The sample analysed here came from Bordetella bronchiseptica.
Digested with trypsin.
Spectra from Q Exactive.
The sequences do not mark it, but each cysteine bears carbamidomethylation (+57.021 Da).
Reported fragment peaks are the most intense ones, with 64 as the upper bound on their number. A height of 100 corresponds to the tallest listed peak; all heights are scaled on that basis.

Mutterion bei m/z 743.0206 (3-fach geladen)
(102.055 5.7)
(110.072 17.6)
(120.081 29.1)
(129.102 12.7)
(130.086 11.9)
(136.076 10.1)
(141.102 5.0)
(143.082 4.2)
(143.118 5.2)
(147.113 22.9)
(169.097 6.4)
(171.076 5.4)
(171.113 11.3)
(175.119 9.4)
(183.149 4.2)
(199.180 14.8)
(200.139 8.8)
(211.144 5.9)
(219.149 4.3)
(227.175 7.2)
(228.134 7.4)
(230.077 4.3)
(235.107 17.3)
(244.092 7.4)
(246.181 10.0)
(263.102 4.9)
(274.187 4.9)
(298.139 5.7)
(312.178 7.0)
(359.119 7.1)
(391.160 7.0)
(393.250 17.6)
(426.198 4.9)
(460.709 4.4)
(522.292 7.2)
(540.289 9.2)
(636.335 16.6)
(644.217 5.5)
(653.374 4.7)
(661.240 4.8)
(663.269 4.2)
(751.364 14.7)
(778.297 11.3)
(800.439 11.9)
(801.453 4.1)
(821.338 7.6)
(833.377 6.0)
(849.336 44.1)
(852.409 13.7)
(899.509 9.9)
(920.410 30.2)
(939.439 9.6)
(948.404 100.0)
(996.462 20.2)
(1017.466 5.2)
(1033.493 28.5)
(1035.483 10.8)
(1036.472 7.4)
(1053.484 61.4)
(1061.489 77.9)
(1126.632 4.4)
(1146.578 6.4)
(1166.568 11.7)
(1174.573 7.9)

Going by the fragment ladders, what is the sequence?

The precursor at m/z 743.0206 with charge 3+ has a neutral mass of 2226.040 Da.

y ions: C-terminus first, starting mass water plus a proton (19.018):
y1 147.113: +128.095 = K
y2 246.181: +99.068 = V
y3 393.250: +147.069 = F
y4 522.292: +129.042 = E
y5 636.335: +114.043 = N
y6 751.364: +115.029 = D
y7 852.409: +101.045 = T
y8 939.439: +87.030 = S
y9 996.462: +57.023 = G
y10 1053.484: +57.022 = G
y11 1166.568: +113.084 = L/I
Spacing between the final y ion and MH+: 1060.48 = a gap, not read here

Here is the b series, read from the N-terminus and starting from a proton (1.007):
b2 263.102: +262.095 = possibly D + F, or M + M (order not shown)
b 663.269: +400.167 = a gap, not read here
b 778.297: +115.028 = D
b 849.336: +71.039 = A
b 948.404: +99.068 = V
b 1061.489: +113.085 = L/I
b 1174.573: +113.084 = L/I

Reading, N- to C-terminus: <262.095><400.167>DAVLLGGSTDNEFVK (unresolved stretches are given as masses). L is written for L/I.

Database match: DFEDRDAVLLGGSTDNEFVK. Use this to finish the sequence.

DF accounts for the 262.095 gap (calc. 262.095).
EDR accounts for the 400.167 gap (calc. 400.171).
The peptide's calculated mass is 2226.044 Da.

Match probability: 0.99
Peak identities:
102.055 → E immonium
120.081 → F immonium
129.102 → y1-H2O
130.086 → y1-NH3
143.118 → int AV-CO
147.113 → y1
171.113 → int AV
199.180 → int LL-CO
227.175 → int LL
228.134 → int LGG
230.077 → int DN
235.107 → a2
244.092 → int NE
246.181 → y2
263.102 → b2
359.119 → int DNE
391.160 → int NEF
393.250 → y3
522.292 → y4
636.335 → y5
663.269 → b5
751.364 → y6
778.297 → b6
821.338 → a7
849.336 → b7
852.409 → y7
920.410 → a8
939.439 → y8
948.404 → b8
996.462 → y9
1033.493 → a9
1053.484 → y10
1061.489 → b9
1146.578 → a10
1166.568 → y11
1174.573 → b10